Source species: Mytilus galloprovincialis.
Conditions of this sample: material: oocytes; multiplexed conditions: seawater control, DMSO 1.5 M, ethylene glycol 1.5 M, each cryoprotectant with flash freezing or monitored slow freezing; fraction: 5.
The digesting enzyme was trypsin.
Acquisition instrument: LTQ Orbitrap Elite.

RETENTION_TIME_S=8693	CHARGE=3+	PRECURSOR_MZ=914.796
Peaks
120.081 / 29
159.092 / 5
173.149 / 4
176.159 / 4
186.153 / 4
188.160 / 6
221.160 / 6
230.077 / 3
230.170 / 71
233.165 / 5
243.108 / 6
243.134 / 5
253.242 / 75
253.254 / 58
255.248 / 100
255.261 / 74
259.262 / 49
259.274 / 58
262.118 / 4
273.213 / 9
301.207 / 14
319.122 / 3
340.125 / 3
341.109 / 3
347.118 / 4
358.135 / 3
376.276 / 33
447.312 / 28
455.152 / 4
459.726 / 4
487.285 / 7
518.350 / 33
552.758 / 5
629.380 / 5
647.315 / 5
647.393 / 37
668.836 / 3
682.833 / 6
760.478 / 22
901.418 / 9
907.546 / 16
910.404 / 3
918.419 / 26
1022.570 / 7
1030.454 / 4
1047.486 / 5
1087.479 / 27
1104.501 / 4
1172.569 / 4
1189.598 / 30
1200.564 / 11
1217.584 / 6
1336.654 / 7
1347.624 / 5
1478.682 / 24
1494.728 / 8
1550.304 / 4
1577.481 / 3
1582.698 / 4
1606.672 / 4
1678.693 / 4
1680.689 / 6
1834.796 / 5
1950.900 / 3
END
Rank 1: [TMT6plex]-AWC[Carbamidomethyl]RDEGIFNQNDFLEAAK[TMT6plex]
How sure: 99%
Alternatives: none
Modifications: a TMT 6/10/11-plex tag on the N-terminus, carbamidomethylation on C3 and a TMT 6/10/11-plex tag on K19 | Explained intensity: 45% | Protein match: Glutathione S-transferase kappa (MGAL_10B065926, A0A8B6DPN9) | Residues whose order the peaks leave open: R4-D5, N10-N12
Labelled peaks:
230.170	intact tag
647.393	y4
518.350	y3
376.276	y1
1189.598	a8
120.081	imm F
447.312	y2
1087.479	b7-NH3
918.419	b13++
760.478	y5
907.546	y6
301.207	b1
1200.564	b8-NH3
273.213	a1
901.418	b5-NH3
1022.570	y7
487.285	b2
1217.584	b8
682.833	b9++
647.315	b3
552.758	b7++
1347.624	b9-NH3
629.380	y4-H2O
159.092	imm W
1047.486	b6
459.726	b5++
1030.454	b6-NH3
1104.501	b7
358.135	int(QND)